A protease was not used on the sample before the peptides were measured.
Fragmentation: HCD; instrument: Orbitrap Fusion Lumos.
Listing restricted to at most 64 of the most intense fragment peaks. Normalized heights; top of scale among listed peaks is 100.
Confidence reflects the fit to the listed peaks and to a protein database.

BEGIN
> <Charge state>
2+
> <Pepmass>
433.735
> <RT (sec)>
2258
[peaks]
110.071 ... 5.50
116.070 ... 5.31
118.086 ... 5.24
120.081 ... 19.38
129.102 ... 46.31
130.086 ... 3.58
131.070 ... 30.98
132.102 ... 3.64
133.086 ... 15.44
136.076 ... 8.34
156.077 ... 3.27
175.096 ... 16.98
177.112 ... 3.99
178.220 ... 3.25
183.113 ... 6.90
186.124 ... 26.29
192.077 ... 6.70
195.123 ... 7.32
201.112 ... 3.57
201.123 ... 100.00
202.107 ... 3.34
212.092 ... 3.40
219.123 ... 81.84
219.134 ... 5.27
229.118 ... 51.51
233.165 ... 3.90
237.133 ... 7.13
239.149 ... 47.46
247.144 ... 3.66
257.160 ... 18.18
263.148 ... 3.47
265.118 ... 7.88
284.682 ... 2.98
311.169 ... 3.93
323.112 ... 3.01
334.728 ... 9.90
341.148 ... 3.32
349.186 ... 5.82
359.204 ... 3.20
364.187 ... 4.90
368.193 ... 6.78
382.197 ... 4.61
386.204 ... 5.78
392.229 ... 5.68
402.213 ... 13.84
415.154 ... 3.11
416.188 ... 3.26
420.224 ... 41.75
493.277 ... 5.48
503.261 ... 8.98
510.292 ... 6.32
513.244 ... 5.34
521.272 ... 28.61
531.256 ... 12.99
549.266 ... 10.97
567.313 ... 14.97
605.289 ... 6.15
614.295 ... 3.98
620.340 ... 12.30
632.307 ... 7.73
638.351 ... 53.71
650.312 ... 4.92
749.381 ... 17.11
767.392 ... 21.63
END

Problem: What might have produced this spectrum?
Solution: VEAGKYTV [near certain, 99%]

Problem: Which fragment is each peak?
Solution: y1 (118.086), imm Y (136.076), a2 (201.123), y2 (219.134), b2 (229.118), internal-AGK (257.160), y6-NH3²⁺ (311.169), internal-GKY (349.186), y3-H2O (364.187), y3 (382.197), internal-EAGK (386.204), internal-AGKY (420.224), y4 (510.292), y5 (567.313), y6-H2O (620.340), y6 (638.351), b7 (749.381), y7 (767.392)

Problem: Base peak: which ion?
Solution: Ion: a2. m/z: 201.123. Corresponds to the first 2 residues (VE), charge 1+, minus CO.

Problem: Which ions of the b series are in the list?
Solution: b2 and b7.